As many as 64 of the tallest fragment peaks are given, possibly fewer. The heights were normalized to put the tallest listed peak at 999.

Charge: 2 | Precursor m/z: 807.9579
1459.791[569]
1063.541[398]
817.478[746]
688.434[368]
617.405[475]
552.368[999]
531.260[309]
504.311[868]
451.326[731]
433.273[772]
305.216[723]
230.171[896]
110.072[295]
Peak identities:
cleaved tag: 305.216
b1: 433.273
y1: 451.326
b2: 504.311
y2: 552.368
b3: 617.405
b4: 688.434
b5: 817.478
b7: 1063.541
Interpretation: (+304.21)-QALAEMDTK(+304.21)
Conf.: 99%
Elemental formula: C57[13C]14H121N13[15N]4O22S; Protein: Dystonin (Dst, Q91ZU6); Measured neutral mass: 1613.901 Da

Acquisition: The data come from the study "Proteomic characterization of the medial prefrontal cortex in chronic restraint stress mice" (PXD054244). Organism(s): Mus musculus. Recorded for this sample: material: medial prefrontal cortex. The proteins underwent trypsin digestion. The spectra were recorded on Orbitrap Fusion Lumos.